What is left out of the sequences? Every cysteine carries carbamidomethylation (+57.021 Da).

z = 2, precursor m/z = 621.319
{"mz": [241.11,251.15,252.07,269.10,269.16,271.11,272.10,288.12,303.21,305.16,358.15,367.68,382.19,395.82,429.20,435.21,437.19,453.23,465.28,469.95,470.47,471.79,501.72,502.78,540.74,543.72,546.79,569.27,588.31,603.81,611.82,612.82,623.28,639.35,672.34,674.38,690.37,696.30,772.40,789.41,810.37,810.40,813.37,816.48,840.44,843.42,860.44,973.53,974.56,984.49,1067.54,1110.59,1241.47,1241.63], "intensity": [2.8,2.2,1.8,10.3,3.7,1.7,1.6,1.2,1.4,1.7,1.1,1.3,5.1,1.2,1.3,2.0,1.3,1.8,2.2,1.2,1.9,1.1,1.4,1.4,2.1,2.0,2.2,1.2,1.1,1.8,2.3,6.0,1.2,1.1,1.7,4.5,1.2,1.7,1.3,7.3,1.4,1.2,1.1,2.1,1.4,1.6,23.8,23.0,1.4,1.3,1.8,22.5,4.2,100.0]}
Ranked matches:
1) MHLADELEKR, probability 0.99
Backbone bonds with an ion: 8 of 9
From protein: Glutathione reductase (CCNA_02387, A0A0H3C9N8)
Position in protein: 219-228
Taxon: Caulobacter vibrioides
Observed mass: 1240.623 Da
Stretches of unproven order: E6-L7
Fragment assignments:
ion	m/z
y2	303.21
y5	674.38
y6	789.41
y7	860.44
y8	973.53
y9	1110.59
b2	269.10
b3	382.19
b4	453.23
b7	810.37
b9	1067.54
y7-17	843.42
y9-18^2	546.79
b4-18	435.21
a2	241.11
precursor-17^2	612.82
precursor	1241.63
internal LADE	429.20

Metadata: The sample under study is from Caulobacter vibrioides NA1000. Sample details: strain: NA1000; medium: PYE. Enzyme used for proteolysis: trypsin. Acquired on timsTOF Pro.